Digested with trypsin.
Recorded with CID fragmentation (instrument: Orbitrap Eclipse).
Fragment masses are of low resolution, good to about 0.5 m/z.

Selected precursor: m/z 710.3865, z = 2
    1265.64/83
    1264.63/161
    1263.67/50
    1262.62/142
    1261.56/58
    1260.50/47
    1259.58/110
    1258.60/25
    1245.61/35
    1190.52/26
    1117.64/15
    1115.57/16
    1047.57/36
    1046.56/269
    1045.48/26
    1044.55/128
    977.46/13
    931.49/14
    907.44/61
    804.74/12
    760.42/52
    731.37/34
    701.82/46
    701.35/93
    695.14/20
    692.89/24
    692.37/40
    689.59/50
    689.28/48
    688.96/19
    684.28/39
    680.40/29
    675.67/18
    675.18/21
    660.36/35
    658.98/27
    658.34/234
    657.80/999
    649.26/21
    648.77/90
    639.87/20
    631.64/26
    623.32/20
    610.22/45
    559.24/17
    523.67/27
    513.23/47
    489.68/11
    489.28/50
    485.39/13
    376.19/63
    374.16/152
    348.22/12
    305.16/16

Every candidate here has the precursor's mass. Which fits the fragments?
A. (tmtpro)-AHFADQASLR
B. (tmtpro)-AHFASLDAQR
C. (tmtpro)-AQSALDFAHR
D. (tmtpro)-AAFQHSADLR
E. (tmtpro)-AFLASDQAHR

Result: B, (tmtpro)-AHFASLDAQR.

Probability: 99%
Peak identities: 1046.56 [b7], 374.16 [y3], 1044.55 [y9], 701.35 [prec-H2O 2+], 376.19 [b1], 907.44 [y8], 760.42 [y7], 489.28 [y4], 689.28 [y6], 513.23 [b2], 1047.57 [b7 13C], 660.36 [b3], 1245.61 [b9], 731.37 [b4], 1045.48 [y9 13C], 1117.64 [b8], 931.49 [b6], 348.22 [a1]